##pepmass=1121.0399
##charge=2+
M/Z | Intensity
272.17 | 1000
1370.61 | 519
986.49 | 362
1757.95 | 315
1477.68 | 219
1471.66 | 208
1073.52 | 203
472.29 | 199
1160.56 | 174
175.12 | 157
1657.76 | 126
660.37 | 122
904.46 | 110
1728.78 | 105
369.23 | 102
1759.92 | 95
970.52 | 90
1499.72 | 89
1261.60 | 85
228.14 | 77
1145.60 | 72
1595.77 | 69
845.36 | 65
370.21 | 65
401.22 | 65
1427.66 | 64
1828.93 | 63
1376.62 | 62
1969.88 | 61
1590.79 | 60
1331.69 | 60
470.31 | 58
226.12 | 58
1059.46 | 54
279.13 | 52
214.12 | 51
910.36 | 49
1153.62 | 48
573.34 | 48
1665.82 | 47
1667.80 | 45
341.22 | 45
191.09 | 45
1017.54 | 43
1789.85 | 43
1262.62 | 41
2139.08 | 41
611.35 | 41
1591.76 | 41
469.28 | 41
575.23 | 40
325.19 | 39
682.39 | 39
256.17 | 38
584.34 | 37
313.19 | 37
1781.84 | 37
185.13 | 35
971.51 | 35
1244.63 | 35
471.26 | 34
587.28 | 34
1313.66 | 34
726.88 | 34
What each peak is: 175.12 = y1; 401.22 = y3; 587.28 = y5; 845.36 = y7; 1059.46 = y9; 1370.61 = y12; 1471.66 = y13; 1657.76 = y14; 1728.78 = y15; 185.13 = b2; 584.34 = b7
First choice: IAIGSAAWTPVDVDEEGEPER
Chance of being right: 98%
Error: +2.5 ppm
Backbone bonds with an ion: 10 of 20
From protein: Cell shape-determining protein MreB (mreB1, A0ABY3Z5X3)
Location: 213-233
Species: Streptomyces rimosus
Precursor neutral mass: 2240.065 Da
Order not shown by the fragments: I1-A2, I3-A6, P10-D12, V13-D14, G17-E18, P19-E20

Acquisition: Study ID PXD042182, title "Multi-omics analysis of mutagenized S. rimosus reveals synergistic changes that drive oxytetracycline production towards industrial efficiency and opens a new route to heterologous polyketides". The sample under study is from Streptomyces rimosus subsp. rimosus. The sample: material: cells. The proteins were cleaved with trypsin. Source instrument: Q Exactive HF. Multiply charged fragments may be listed at their singly charged m/z, since the data were charge-deconvoluted.